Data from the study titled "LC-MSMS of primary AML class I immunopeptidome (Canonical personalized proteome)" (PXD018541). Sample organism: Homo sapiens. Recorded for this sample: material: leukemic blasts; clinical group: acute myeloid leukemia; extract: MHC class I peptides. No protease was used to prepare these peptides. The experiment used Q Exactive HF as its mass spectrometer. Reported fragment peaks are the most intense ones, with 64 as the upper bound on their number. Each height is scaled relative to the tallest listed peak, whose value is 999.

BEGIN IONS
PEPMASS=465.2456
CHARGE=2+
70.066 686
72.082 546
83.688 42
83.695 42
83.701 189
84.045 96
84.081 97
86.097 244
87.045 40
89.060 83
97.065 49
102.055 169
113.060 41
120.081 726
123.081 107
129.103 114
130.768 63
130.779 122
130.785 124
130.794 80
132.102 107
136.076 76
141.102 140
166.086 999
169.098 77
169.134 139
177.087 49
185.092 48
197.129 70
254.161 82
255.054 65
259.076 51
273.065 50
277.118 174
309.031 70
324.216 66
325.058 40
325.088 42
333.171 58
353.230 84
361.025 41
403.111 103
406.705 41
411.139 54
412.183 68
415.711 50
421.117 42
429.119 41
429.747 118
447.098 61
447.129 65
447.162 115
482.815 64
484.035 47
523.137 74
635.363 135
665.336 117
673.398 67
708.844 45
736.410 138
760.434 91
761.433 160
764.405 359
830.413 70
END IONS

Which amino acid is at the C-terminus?
The residue is phenylalanine (F).

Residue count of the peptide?
It contains 9 residues.

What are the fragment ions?
166.09: y1+
830.41: y8+
415.71: y8++
197.13: b2+
353.23: b3+
635.36: b7+
764.41: b8+
277.12: y2-H2O+
406.71: y8-H2O++
169.13: a2+
736.41: a8+
141.10: int(PA-CO)
169.10: int(PA)
254.16: int(PR)
412.18: int(PAGGE)
70.07: imm P
72.08: imm V
84.05: imm E-H2O
102.06: imm E
120.08: imm F

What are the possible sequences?
VPRPAGGEF
Match confidence: 99%
Alternative assignments: none